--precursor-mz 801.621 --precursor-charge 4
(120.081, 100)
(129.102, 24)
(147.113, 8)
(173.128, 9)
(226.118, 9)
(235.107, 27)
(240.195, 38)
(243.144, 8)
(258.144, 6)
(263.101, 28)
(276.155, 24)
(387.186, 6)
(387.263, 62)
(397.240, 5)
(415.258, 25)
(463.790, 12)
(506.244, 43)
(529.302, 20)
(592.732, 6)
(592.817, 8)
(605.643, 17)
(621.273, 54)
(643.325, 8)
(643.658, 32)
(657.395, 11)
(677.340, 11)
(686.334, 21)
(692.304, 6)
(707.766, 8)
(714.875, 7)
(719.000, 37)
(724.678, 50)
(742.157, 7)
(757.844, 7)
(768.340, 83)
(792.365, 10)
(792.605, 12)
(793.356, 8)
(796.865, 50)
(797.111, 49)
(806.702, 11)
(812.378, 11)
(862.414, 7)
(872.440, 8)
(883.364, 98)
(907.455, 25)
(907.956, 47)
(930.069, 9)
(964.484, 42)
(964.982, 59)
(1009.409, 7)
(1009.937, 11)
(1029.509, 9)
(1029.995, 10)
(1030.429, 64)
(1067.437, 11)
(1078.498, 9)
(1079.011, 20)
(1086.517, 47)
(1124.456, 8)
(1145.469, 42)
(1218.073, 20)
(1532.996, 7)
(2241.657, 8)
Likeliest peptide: RLFNKPSIDDSRPMSANEDFDFDTEEK (prob. 0.90)
Modified residues: none
Elemental formula: C137H207N37O50S
From protein: Putative ankyrin repeat domain-containing protein 26-like protein (ANKRD26P1, Q6NSI1)
Organism: Homo sapiens
Precursor neutral mass: 3202.455 Da
Stretches of unproven order: R1-I8, S11-E18, T24-E25
What each peak is:
120.081,F immonium
129.102,y1-H2O
147.113,y1
235.107,internal-DF-CO
243.144,internal-NK
258.144,y2-H2O
263.101,internal-DF
276.155,y2
387.186,y3-H2O
506.244,y4
621.273,y5
768.340,y6
797.111,prec-H2O⁴⁺
883.364,y7
1009.409,y17²⁺
1029.995,b18²⁺
1030.429,y8
1078.498,b19-H2O²⁺
1079.011,b19-NH3²⁺
1124.456,y19²⁺
1145.469,y9

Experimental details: Organism of origin: Homo sapiens. The peptides come from proteins digested with trypsin. Fragmentation: HCD.